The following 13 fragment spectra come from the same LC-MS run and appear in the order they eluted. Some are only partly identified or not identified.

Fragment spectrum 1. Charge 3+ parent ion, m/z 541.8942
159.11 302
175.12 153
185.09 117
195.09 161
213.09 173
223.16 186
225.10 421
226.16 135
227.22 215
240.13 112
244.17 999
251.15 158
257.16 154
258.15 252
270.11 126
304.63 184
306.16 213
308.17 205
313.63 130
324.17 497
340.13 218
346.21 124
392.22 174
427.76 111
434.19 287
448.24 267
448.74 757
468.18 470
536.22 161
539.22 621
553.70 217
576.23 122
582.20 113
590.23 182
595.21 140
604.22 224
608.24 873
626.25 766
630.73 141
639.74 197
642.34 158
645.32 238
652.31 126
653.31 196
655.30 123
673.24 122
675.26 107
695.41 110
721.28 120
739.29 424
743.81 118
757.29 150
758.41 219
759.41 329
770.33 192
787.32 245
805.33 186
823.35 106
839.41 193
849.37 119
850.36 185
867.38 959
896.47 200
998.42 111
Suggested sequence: HSDQASMPDDTAAQK plus a sodium ion in place of a proton (+21.982 Da), site not determined
How sure: 0.90
Fragment annotation: 346.21 [y3], 770.33 [y7], 867.38 [y8], 434.19 [y8^2], 998.42 [y9], 743.81 [y14^2], 225.10 [b2], 340.13 [b3], 468.18 [b4], 539.22 [b5], 270.11 [b5^2], 626.25 [b6], 313.63 [b6^2], 757.29 [b7], 553.70 [b10^2], 604.22 [b11^2], 639.74 [b12^2], 675.26 [b13^2], 739.29 [b14^2], 257.16 [y2-H2O], 258.15 [y2-NH3], 849.37 [y8-H2O], 850.36 [y8-NH3], 608.24 [b6-H2O], 304.63 [b6-H2O^2], 595.21 [b11-H2O^2], 630.73 [b12-H2O^2], 536.22 [p-NH3^3]

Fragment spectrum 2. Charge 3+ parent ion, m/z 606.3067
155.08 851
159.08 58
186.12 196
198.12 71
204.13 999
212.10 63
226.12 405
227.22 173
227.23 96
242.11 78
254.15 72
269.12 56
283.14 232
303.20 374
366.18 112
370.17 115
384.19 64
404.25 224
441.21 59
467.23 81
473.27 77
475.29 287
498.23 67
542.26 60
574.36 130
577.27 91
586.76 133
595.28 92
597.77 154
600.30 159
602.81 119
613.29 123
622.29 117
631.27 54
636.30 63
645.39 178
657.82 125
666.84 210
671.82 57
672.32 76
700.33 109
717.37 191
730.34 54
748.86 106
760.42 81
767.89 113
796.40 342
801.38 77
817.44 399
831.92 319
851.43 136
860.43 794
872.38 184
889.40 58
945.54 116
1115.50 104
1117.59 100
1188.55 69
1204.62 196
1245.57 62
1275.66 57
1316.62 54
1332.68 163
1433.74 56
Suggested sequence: PGAGTTGASGDKGDAVATVGK
How sure: 0.99
Fragment annotation: 204.13 [y2], 303.20 [y3], 404.25 [y4], 475.29 [y5], 574.36 [y6], 645.39 [y7], 760.42 [y8], 817.44 [y9], 945.54 [y10], 473.27 [y10^2], 1117.59 [y12], 1204.62 [y13], 602.81 [y13^2], 1275.66 [y14], 1332.68 [y15], 666.84 [y15^2], 1433.74 [y16], 717.37 [y16^2], 767.89 [y17^2], 796.40 [y18^2], 831.92 [y19^2], 860.43 [y20^2], 155.08 [b2], 226.12 [b3], 283.14 [b4], 384.19 [b5], 542.26 [b7], 613.29 [b8], 700.33 [b9], 872.38 [b11], 586.76 [b14^2], 622.29 [b15^2], 671.82 [b16^2], 186.12 [y2-H2O], 851.43 [y20-H2O^2], 366.18 [b5-H2O], 467.23 [b6-H2O], 595.28 [b8-H2O], 748.86 [b18-H2O^2], 198.12 [a3], 600.30 [p-H2O^3], 159.08 [int GT], 672.32 [b16^2 M+1]

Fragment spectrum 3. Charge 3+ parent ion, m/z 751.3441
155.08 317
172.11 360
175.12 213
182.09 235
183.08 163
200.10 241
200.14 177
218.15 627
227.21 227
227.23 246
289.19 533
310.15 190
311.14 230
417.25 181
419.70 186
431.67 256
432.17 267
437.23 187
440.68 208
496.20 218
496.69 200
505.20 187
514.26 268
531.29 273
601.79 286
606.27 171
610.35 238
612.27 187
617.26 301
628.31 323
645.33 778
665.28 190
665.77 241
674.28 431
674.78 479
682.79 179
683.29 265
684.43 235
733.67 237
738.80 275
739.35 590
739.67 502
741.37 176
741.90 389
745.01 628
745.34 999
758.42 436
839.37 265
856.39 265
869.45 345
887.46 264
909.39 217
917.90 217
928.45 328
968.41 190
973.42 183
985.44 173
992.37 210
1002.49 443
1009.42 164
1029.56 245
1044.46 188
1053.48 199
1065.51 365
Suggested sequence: QAQQERDELQDEINNQAAK + an aluminium ion in place of three protons (+23.958 Da) (site open)
How sure: 0.90
Fragment annotation: 218.15 [y2], 289.19 [y3], 417.25 [y4], 531.29 [y5], 645.33 [y6], 758.42 [y7], 887.46 [y8], 1002.49 [y9], 200.10 [b2], 741.37 [b6], 856.39 [b7], 505.20 [b8^2], 683.29 [b11^2], 200.14 [y2-H2O], 514.26 [y5-NH3], 628.31 [y6-NH3], 869.45 [y8-H2O], 182.09 [b2-H2O], 183.08 [b2-NH3], 310.15 [b3-H2O], 311.14 [b3-NH3], 839.37 [b7-NH3], 419.70 [b7-H2O^2], 992.37 [b8-NH3], 496.20 [b8-H2O^2], 496.69 [b8-NH3^2], 617.26 [b10-NH3^2], 674.28 [b11-H2O^2], 674.78 [b11-NH3^2], 738.80 [b12-H2O^2], 909.39 [b15-H2O^2], 973.42 [b16-H2O^2], 1009.42 [b17-NH3^2], 1044.46 [b18-H2O^2], 172.11 [a2], 745.34 [p-H2O^3]

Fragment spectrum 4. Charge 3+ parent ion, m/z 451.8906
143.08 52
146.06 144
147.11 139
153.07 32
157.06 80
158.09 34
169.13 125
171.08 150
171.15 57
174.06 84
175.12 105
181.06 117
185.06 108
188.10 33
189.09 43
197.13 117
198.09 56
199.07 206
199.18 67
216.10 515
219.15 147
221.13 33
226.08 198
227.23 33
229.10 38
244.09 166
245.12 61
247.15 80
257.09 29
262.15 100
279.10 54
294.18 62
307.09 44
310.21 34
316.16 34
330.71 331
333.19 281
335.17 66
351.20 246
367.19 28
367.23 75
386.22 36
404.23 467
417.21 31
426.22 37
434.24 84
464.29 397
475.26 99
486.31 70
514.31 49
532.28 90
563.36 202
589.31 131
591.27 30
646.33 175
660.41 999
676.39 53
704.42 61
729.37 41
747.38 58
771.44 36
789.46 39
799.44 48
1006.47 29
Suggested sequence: VFTSWSGGGAAASR
How sure: 0.75
Fragment annotation: 175.12 [y1], 262.15 [y2], 333.19 [y3], 404.23 [y4], 475.26 [y5], 532.28 [y6], 589.31 [y7], 646.33 [y8], 1006.47 [y11], 247.15 [b2], 158.09 [y1-NH3], 245.12 [y2-NH3], 316.16 [y3-NH3], 386.22 [y4-H2O], 417.21 [b4-H2O], 219.15 [a2]

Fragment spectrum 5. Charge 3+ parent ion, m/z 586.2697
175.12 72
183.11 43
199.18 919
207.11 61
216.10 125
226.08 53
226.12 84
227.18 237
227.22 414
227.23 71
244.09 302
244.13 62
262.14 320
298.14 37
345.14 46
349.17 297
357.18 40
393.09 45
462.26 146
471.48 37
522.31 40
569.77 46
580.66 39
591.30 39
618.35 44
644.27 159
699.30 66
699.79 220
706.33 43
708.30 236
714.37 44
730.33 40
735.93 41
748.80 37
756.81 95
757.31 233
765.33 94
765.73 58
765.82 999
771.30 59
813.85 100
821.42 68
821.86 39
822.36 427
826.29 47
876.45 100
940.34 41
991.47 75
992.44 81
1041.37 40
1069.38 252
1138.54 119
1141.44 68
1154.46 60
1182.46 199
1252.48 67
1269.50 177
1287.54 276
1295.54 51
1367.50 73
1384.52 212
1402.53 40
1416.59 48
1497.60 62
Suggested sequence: ILN[+0.9840]QC[+45.9877]FDREELSDK
How sure: 0.80
Lower-ranked matches: ILNQ[+0.9840]C[+45.9877]FDREELSDK 0.05
Fragment annotation for the first candidate: 262.14 [y2], 349.17 [y3], 462.26 [y4], 591.30 [y5], 876.45 [y7], 991.47 [y8], 1138.54 [y9], 569.77 [y9^2], 1287.54 [y10], 644.27 [y10^2], 708.30 [y11^2], 765.82 [y12^2], 822.36 [y13^2], 227.18 [b2], 1295.54 [b10], 244.13 [y2-H2O], 699.30 [y11-H2O^2], 699.79 [y11-NH3^2], 756.81 [y12-H2O^2], 757.31 [y12-NH3^2], 813.85 [y13-NH3^2], 199.18 [a2], 216.10 [int N[+0.9840]Q-CO], 244.09 [int N[+0.9840]Q], 357.18 [int LN[+0.9840]Q], 393.09 [int N[+0.9840]QC[+45.9877]]

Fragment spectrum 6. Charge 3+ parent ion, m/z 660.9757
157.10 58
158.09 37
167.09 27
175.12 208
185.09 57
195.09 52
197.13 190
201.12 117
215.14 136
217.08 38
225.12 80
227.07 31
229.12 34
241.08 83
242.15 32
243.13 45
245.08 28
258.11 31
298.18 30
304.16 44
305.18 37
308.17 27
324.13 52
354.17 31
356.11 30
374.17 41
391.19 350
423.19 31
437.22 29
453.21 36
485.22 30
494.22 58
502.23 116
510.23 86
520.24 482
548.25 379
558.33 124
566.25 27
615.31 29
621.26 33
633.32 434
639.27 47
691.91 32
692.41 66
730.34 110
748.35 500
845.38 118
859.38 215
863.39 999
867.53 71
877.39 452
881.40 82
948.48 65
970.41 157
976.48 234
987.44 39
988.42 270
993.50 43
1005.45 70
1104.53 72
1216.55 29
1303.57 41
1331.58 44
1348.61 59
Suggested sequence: ELEGHIS(-18.01)DLQEDLESER
How sure: 0.40
Lower-ranked matches: ELEGHISD(-18.01)LQEDLESER 0.35; ELE(-18.01)GHISDLQEDLESER 0.10
Fragment annotation for the first candidate: 175.12 [y1], 304.16 [y2], 391.19 [y3], 520.24 [y4], 633.32 [y5], 877.39 [y7], 1005.45 [y8], 243.13 [b2], 566.25 [b5], 863.39 [b8], 976.48 [b9], 1104.53 [b10], 1348.61 [b12], 158.09 [y1-NH3], 374.17 [y3-NH3], 502.23 [y4-H2O], 615.31 [y5-H2O], 859.38 [y7-H2O], 987.44 [y8-H2O], 988.42 [y8-NH3], 494.22 [y8-H2O^2], 225.12 [b2-H2O], 354.17 [b3-H2O], 548.25 [b5-H2O], 845.38 [b8-H2O], 423.19 [b8-H2O^2], 1216.55 [b11-NH3], 1331.58 [b12-NH3], 215.14 [a2], 948.48 [a9], 167.09 [int GH-CO], 195.09 [int GH], 201.12 [int DL-CO], 217.08 [int ES], 227.07 [int ED-H2O], 229.12 [int DL], 242.15 [int LQ], 245.08 [int ED], 258.11 [int QE], 308.17 [int GHI], 324.13 [int EGH], 437.22 [int LEGH]

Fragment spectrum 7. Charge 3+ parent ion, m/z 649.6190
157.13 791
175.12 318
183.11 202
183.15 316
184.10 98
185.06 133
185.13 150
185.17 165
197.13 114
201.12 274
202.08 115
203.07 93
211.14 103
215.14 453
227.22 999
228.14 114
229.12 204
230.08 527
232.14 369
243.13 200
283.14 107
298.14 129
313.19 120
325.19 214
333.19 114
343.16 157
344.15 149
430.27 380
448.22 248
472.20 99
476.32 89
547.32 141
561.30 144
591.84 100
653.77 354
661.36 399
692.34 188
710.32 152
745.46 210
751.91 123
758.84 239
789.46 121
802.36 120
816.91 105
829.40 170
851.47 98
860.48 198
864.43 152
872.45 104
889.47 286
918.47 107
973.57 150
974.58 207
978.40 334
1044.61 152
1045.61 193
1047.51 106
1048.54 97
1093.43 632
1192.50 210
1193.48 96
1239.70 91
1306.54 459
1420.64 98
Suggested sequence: IDDSPINVDC[+45.9877]HMISEGR
How sure: 0.90
Fragment annotation: 175.12 [y1], 232.14 [y2], 448.22 [y4], 561.30 [y5], 692.34 [y6], 829.40 [y7], 978.40 [y8], 1093.43 [y9], 1192.50 [y10], 1306.54 [y11], 653.77 [y11^2], 710.32 [y12^2], 758.84 [y13^2], 802.36 [y14^2], 229.12 [b2], 344.15 [b3], 201.12 [a2], 325.19 [int PIN]

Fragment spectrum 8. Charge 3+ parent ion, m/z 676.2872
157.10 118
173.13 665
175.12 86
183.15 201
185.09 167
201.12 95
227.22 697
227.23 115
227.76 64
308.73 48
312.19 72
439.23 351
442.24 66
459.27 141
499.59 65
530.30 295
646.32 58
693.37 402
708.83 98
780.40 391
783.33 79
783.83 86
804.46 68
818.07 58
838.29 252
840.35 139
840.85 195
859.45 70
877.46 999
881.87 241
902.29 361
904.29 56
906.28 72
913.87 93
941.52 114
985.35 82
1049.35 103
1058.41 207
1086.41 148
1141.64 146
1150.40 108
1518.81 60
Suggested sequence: SLM(+15.99)NC(+45.99)GPDFTPSYANLGR + a sodium ion in place of a proton (+21.982 Da) (site open)
How sure: 0.40
Fragment annotation: 175.12 [y1], 459.27 [y4], 530.30 [y5], 693.37 [y6], 780.40 [y7], 877.46 [y8], 439.23 [y8^2], 708.83 [y13^2], 783.33 [y14^2], 840.35 [y15^2], 913.87 [y16^2], 201.12 [b2], 902.29 [b8], 1049.35 [b9], 1150.40 [b10], 442.24 [y4-NH3], 859.45 [y8-H2O], 881.87 [y16-CH4SO^2], 838.29 [b8-CH4SO], 985.35 [b9-CH4SO], 1086.41 [b10-CH4SO], 173.13 [a2], 157.10 [int PS-CO], 185.09 [int PS], 646.32 [int PSYANL], 783.83 [y14^2 M+1], 840.85 [y15^2 M+1]

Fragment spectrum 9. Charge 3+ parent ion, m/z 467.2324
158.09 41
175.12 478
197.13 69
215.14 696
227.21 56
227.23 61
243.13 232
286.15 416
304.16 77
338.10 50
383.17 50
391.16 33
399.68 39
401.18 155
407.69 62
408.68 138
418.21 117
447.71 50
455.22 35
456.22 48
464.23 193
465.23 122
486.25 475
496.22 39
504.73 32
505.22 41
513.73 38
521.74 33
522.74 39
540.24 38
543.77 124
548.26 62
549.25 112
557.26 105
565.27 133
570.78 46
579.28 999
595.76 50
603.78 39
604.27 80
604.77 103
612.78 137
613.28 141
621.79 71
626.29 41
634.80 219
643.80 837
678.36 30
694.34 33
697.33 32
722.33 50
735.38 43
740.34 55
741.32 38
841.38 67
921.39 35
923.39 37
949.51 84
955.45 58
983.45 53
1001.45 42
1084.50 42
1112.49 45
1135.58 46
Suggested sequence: LEADLTGLFNER + a sodium ion in place of a proton (+21.982 Da) (site open)
How sure: 0.90
Fragment annotation: 175.12 [y1], 304.16 [y2], 418.21 [y3], 565.27 [y4], 678.36 [y5], 735.38 [y6], 949.51 [y8], 543.77 [y9^2], 579.28 [y10^2], 643.80 [y11^2], 243.13 [b2], 722.33 [b7], 158.09 [y1-NH3], 286.15 [y2-H2O], 401.18 [y3-NH3], 570.78 [y10-NH3^2], 634.80 [y11-H2O^2], 215.14 [a2], 694.34 [a7], 338.10 [int EAD(+21.98)], 391.16 [int FNE]

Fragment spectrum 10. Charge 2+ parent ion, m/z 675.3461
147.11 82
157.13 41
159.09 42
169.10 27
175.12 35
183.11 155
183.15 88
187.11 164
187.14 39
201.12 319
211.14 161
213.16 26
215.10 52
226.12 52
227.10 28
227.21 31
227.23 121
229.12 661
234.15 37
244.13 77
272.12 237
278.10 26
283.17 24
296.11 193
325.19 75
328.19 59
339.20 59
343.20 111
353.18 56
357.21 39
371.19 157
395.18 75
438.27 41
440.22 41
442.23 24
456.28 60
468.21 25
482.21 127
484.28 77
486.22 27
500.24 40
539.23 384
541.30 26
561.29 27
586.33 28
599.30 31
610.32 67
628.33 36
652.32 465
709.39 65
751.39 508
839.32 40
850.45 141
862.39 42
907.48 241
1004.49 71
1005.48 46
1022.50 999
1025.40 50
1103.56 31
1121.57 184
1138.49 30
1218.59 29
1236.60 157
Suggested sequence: LDVN[+0.9840]GVVLGSVC[+45.9877]K
How sure: 0.90
Fragment annotation: 147.11 [y1], 296.11 [y2], 395.18 [y3], 482.21 [y4], 539.23 [y5], 652.32 [y6], 751.39 [y7], 850.45 [y8], 907.48 [y9], 1022.50 [y10], 1121.57 [y11], 561.29 [y11^2], 1236.60 [y12], 229.12 [b2], 328.19 [b3], 500.24 [b5], 599.30 [b6], 278.10 [y2-H2O], 1004.49 [y10-H2O], 1005.48 [y10-NH3], 1103.56 [y11-H2O], 1218.59 [y12-H2O], 201.12 [a2], 169.10 [int SV-H2O], 187.11 [int SV], 213.16 [int VL], 215.10 [int DV], 226.12 [int GSV-H2O], 244.13 [int GSV], 272.12 [int VN[+0.9840]G], 357.21 [int VLGS], 371.19 [int VN[+0.9840]GV]

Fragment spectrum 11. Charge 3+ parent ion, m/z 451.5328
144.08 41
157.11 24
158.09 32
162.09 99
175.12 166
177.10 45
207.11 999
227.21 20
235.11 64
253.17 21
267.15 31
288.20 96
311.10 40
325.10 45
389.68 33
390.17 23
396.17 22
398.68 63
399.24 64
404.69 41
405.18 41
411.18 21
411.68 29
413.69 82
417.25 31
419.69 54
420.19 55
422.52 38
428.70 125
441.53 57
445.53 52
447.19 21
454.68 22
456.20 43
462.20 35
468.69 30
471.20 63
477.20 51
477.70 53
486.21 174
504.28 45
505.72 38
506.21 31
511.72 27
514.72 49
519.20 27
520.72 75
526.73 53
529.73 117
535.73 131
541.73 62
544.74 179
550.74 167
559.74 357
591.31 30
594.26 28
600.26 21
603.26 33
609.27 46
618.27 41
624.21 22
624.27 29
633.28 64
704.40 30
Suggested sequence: SFFDNISSELR and a calcium ion in place of two protons (+37.947 Da), position not fixed by the fragments
How sure: 0.90
Fragment annotation: 175.12 [y1], 288.20 [y2], 417.25 [y3], 504.28 [y4], 591.31 [y5], 704.40 [y6], 486.21 [y8^2], 559.74 [y9^2], 633.28 [y10^2], 422.52 [y10^3], 235.11 [b2], 157.11 [y1-H2O], 158.09 [y1-NH3], 399.24 [y3-H2O], 477.20 [y8-H2O^2], 550.74 [y9-H2O^2], 624.27 [y10-H2O^2], 207.11 [a2], 445.53 [p-H2O^3], 477.70 [y8-H2O^2 M+1]

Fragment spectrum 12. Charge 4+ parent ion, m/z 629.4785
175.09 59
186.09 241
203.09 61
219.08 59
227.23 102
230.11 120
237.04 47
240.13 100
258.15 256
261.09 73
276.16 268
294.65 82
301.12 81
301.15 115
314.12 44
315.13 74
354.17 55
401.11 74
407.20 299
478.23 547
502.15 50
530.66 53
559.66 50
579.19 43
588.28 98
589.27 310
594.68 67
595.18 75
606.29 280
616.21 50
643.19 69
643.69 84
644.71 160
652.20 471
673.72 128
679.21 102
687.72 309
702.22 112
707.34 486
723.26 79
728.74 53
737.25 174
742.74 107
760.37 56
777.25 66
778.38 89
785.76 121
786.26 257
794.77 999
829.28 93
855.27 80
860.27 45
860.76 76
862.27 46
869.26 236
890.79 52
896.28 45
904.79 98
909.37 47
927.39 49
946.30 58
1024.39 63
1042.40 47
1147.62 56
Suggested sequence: NADMSEDMQQDAVDC(+45.99)ATQAMEK and a calcium ion in place of two protons (+37.947 Da), position not fixed by the fragments
How sure: 0.40
Fragment annotation: 276.16 [y2], 407.20 [y3], 478.23 [y4], 606.29 [y5], 707.34 [y6], 354.17 [y6^2], 778.38 [y7], 1042.40 [y9], 186.09 [b2], 301.12 [b3], 258.15 [y2-H2O], 588.28 [y5-H2O], 589.27 [y5-NH3], 294.65 [y5-H2O^2], 760.37 [y7-H2O], 909.37 [y8-H2O], 1024.39 [y9-H2O], 301.15 [int ATQ]

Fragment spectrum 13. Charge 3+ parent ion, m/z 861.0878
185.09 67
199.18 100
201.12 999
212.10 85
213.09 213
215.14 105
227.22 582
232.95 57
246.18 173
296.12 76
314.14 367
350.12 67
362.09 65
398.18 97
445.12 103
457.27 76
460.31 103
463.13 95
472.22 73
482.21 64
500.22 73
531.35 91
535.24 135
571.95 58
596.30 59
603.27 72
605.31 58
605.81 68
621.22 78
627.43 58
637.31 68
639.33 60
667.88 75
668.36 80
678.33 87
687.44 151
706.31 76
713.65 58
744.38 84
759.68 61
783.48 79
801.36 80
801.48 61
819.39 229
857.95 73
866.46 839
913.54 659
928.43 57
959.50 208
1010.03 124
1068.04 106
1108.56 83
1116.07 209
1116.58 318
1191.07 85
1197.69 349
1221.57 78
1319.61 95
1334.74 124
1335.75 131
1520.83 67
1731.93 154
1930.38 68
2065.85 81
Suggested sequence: SLC[+45.9877]PDTWPNWHGNLPEGVATLVK at M+1
How sure: 0.90
Fragment annotation: 246.18 [y2], 460.31 [y4], 531.35 [y5], 687.44 [y7], 913.54 [y9], 457.27 [y9^2], 1197.69 [y12], 1334.74 [y13], 667.88 [y13^2], 1520.83 [y14], 1731.93 [y16], 866.46 [y16^2], 959.50 [y17^2], 1010.03 [y18^2], 1116.07 [y20^2], 744.38 [y20^3], 201.12 [b2], 350.12 [b3], 857.95 [y16-NH3^2], 185.09 [int PD-CO], 212.10 [int PN], 213.09 [int PD], 215.14 [int TL], 296.12 [int PDT-H2O], 314.14 [int PDT], 362.09 [int C[+45.9877]PD], 398.18 [int WPN], 463.13 [int C[+45.9877]PDT], 500.22 [int PDTW], 706.31 [int PNWHGN], 1116.58 [y20^2 M+1], 1335.75 [y13 M+1]

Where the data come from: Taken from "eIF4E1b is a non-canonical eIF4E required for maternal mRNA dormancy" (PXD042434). Species: Danio rerio. For digestion, trypsin was used. Fragmentation by HCD.